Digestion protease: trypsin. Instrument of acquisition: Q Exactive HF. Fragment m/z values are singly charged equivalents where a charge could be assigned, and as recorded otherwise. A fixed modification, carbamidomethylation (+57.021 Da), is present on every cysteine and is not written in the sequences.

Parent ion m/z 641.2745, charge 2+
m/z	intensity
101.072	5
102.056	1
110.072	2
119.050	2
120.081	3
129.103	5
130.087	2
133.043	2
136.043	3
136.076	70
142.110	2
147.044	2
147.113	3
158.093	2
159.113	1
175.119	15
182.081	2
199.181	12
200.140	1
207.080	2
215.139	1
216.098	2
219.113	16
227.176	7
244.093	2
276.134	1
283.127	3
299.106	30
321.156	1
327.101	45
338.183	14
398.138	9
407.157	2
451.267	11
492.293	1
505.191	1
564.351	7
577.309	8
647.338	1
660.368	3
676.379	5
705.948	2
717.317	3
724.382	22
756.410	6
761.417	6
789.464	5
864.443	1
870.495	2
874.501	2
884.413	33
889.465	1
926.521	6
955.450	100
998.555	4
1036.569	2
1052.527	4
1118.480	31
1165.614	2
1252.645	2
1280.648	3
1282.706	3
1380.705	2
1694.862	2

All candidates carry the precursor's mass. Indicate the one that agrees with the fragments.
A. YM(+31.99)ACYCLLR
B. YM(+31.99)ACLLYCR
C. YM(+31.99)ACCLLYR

Final answer: C, YM(+31.99)ACCLLYR. Ion matches (b and y): 7 for A, 7 for B and 10 for C.

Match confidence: 90%
Identified fragments: 133.043 imm(C(cam)) | 136.076 imm(Y) | 158.093 y1-NH3 | 175.119 y1 | 199.181 int(LL-CO) | 227.176 int(LL) | 299.106 a2 | 321.156 y2-NH3 | 327.101 b2 | 338.183 y2 | 398.138 b3 | 451.267 y3 | 505.191 int(ACCL) | 564.351 y4 | 724.382 y5 | 884.413 y6 | 955.450 y7 | 1118.480 y8